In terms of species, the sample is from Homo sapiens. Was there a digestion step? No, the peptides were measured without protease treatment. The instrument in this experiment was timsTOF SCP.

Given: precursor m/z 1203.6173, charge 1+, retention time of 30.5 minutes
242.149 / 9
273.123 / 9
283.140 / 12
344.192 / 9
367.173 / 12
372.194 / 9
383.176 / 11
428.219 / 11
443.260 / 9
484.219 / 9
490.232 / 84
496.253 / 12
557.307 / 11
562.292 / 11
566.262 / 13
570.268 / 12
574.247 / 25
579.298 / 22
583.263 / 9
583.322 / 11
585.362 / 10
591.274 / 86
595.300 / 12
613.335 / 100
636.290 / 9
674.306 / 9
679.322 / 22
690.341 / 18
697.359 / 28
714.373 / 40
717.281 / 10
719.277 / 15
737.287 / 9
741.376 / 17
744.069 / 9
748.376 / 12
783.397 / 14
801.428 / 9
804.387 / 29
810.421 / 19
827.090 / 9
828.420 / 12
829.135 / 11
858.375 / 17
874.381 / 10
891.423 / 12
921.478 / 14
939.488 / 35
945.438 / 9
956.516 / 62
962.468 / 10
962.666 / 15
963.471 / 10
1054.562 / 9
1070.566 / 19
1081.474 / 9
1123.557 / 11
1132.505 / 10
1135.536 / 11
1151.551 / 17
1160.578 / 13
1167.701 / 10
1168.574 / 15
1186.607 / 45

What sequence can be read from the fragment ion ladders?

The uncharged mass of the precursor at m/z 1203.6173 (1+) is 1202.610 Da.

y series | from C-terminus | start H2O + H+ (19.018):
y? 490.232: +471.214 = an unassigned stretch
y? 591.274: +101.042 = T
y? 690.341: +99.067 = V
y? 804.387: +114.046 = N
y? 891.423: +87.036 = S
y? 962.468: +71.045 = A
Last y ion to whole peptide (MH+): 241.15 = a gap, perhaps L/I + Q

With a proton (1.007) as the starting point, the b ladder from the N-terminus reads:
b2 242.149: +241.142 = a gap, perhaps L/I + Q
b? 613.335: +371.186 = an unassigned stretch
b? 714.373: +101.038 = T
b? 828.420: +114.047 = N
b? 956.516: +128.096 = K
b? 1070.566: +114.050 = N
End of the b ladder to MH+ - H2O: 115.04 = D

These steps get as far as <gap 241.142>ASNVTNKND, leaving the gaps open.

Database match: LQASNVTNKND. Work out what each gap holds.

- LQ: calculated 241.143, observed 241.142
The whole peptide comes to 1202.589 Da, against 1202.610 measured.

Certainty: almost certain, 99%
Identified fragments:
m/z 242.149: b2
m/z 273.123: internal ASN
m/z 344.192: internal TNK
m/z 372.194: internal ASNV
m/z 443.260: internal VTNK
m/z 490.232: y4
m/z 496.253: b5-H2O
m/z 574.247: y5-NH3
m/z 591.274: y5
m/z 613.335: b6
m/z 690.341: y6
m/z 697.359: b7-NH3
m/z 714.373: b7
m/z 804.387: y7
m/z 810.421: b8-H2O
m/z 828.420: b8
m/z 874.381: y8-NH3
m/z 891.423: y8
m/z 939.488: b9-NH3
m/z 945.438: y9-NH3
m/z 956.516: b9
m/z 962.468: y9
m/z 963.471: y9 isotope
m/z 1070.566: b10
m/z 1186.607: precursor-NH3